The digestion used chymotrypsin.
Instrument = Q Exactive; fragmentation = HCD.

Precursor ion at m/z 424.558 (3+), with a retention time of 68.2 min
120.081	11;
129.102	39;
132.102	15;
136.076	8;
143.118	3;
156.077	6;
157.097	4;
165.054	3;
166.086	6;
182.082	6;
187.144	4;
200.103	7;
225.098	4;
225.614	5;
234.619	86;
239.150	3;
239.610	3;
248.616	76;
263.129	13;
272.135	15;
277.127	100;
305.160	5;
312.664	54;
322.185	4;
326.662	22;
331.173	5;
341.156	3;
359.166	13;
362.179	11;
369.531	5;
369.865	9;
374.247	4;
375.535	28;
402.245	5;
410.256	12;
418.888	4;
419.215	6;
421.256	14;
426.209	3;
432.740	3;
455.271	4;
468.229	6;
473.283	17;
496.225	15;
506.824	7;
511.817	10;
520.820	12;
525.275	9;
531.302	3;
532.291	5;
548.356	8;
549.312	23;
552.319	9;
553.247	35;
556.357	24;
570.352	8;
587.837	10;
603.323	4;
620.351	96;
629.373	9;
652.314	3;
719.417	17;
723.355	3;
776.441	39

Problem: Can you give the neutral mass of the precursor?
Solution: It is 1270.652 Da, since (m/z − 1.00728) × 3 gives that value.

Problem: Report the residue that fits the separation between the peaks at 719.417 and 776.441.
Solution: The step is 57.024; glycine (G) has residue mass 57.021 and matches it.

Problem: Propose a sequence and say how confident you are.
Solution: RDSHGVAQVRF (99%)

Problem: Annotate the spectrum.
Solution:
* 120.081 = imm(F)
* 129.102 = int. GV-CO
* 157.097 = int. GV
* 166.086 = y1+
* 200.103 = int. AQ
* 225.098 = int. SH
* 239.610 = b4-H2O++
* 248.616 = b4++
* 272.135 = b2+
* 277.127 = b5++
* 305.160 = y2-NH3+
* 322.185 = y2+
* 326.662 = b6++
* 331.173 = a3+
* 341.156 = b3-H2O+
* 359.166 = b3+
* 362.179 = b7++
* 421.256 = y3+
* 426.209 = b8++
* 455.271 = int. AQVR
* 468.229 = a4+
* 496.225 = b4+
* 531.302 = y4-H2O+
* 532.291 = y4-NH3+
* 549.312 = y4+
* 553.247 = b5+
* 603.323 = y5-NH3+
* 620.351 = y5+
* 652.314 = b6+
* 719.417 = y6+
* 723.355 = b7+
* 776.441 = y7+

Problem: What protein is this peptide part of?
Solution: Small ribosomal subunit protein uS15 (RPS13, P62277), residues 55 to 65.

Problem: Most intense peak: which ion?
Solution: The peak at m/z 277.127 is b5++: the first 5 residues (RDSHG), charge 2+.

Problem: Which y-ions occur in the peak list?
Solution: y1, y2, y3, y4, y5, y6 and y7.